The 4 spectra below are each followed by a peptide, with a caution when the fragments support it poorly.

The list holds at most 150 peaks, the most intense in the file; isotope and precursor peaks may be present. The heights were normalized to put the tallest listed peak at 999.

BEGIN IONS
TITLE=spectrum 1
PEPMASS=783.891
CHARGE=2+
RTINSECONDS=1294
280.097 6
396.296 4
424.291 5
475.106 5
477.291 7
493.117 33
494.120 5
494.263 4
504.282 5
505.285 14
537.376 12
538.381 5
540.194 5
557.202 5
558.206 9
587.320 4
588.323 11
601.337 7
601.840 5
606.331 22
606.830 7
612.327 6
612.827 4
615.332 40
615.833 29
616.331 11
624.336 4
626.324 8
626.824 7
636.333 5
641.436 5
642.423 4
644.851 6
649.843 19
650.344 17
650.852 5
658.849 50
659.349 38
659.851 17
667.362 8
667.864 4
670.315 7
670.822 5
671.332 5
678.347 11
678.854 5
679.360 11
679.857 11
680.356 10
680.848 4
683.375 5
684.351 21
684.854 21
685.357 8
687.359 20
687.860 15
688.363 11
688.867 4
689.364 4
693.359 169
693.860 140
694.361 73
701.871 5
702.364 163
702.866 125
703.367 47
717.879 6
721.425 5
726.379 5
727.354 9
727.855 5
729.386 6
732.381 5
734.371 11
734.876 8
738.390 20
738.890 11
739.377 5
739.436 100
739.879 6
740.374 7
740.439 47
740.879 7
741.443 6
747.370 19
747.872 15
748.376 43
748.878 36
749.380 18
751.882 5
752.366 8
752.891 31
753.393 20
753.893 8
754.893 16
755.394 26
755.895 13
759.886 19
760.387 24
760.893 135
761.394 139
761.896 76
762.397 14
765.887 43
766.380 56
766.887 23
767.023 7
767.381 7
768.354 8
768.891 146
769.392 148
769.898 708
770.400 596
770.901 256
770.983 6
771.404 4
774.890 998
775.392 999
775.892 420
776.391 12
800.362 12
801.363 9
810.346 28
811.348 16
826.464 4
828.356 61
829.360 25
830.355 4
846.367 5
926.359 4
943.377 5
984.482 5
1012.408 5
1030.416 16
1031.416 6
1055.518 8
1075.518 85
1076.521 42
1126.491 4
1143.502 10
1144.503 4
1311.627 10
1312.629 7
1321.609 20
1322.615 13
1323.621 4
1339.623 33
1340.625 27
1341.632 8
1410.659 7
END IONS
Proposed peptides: unknown

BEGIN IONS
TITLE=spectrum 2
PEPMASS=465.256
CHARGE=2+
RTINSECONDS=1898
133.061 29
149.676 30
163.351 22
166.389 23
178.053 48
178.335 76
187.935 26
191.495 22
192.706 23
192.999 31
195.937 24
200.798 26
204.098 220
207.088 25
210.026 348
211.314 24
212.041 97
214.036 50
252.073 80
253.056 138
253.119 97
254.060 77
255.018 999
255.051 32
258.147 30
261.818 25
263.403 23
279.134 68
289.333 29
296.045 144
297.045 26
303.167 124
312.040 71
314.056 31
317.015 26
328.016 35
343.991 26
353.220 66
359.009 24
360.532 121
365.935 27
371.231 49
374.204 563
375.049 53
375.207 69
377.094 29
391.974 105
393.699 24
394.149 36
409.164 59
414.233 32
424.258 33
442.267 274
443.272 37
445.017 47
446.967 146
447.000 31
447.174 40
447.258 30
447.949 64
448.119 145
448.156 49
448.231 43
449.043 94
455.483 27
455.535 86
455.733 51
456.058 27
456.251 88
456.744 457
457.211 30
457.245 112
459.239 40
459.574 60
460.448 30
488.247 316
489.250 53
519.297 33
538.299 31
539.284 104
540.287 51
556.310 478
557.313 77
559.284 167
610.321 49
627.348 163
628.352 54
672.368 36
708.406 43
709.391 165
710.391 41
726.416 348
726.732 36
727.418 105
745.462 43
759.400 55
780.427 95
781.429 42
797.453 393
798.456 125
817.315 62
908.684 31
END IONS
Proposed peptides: unidentified

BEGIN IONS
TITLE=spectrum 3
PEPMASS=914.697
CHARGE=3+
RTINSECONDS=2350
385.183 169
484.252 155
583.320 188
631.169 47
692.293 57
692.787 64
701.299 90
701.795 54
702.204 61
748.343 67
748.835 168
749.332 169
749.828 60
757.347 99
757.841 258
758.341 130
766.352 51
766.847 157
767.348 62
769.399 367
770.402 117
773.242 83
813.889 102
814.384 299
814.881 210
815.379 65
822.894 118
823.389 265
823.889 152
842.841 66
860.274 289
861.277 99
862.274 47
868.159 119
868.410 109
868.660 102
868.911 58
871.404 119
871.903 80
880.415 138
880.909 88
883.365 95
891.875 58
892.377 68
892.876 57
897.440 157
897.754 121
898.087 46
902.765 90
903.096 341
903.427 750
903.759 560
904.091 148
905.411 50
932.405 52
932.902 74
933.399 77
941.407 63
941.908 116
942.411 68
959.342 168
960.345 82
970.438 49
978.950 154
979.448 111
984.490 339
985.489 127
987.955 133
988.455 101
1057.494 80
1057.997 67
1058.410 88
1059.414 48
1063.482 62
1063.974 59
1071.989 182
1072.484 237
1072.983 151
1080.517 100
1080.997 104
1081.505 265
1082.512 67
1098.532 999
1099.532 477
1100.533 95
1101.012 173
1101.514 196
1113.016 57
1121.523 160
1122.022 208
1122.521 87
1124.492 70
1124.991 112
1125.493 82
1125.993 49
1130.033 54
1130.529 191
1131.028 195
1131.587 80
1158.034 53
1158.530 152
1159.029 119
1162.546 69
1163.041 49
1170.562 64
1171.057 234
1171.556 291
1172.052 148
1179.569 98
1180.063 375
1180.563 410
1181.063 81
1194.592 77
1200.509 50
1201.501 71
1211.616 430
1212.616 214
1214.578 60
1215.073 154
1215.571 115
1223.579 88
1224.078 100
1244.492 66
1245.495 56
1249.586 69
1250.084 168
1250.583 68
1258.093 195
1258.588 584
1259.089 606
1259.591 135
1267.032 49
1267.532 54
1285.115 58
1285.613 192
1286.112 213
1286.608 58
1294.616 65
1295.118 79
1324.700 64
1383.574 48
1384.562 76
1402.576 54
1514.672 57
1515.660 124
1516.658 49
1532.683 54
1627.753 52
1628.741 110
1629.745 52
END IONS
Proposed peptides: no reliable match

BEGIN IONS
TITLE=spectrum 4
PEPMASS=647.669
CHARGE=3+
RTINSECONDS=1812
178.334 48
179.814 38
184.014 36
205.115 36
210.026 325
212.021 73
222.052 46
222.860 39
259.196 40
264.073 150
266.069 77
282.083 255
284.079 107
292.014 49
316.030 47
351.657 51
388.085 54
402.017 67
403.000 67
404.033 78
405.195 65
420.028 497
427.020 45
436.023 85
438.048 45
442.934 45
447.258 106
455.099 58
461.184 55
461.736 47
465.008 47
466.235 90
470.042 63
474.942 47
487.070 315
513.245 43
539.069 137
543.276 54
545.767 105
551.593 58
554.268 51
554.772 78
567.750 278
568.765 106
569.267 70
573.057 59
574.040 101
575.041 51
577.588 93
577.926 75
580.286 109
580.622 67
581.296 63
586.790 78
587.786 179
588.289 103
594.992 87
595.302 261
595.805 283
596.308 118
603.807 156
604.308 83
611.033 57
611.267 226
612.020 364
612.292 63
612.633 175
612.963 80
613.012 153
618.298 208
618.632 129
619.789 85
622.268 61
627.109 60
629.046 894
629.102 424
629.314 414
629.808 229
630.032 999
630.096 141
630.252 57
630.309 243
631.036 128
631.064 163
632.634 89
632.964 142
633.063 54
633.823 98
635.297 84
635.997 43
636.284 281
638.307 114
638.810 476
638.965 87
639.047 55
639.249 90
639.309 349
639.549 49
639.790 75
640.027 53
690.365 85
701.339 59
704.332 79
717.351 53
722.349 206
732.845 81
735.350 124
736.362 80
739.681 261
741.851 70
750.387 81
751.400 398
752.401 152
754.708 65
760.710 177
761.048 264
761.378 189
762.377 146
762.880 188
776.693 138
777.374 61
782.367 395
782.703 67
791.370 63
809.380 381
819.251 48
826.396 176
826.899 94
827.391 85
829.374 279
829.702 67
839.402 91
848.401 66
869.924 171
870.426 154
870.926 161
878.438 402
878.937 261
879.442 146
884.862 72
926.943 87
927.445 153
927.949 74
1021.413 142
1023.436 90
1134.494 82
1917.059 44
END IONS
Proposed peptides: none found

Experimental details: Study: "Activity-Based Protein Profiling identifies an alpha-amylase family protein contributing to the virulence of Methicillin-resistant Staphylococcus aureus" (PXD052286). This one is from Staphylococcus aureus. Experimental condition: strain: USA300 JE2; material: cells; medium: tryptic soy agar with 100 mM MgCl2; time: 24 h growth; extract: streptavidin enrichment of probe-labelled proteins. enzyme=trypsin. How were the spectra acquired? On LTQ Orbitrap, using CID.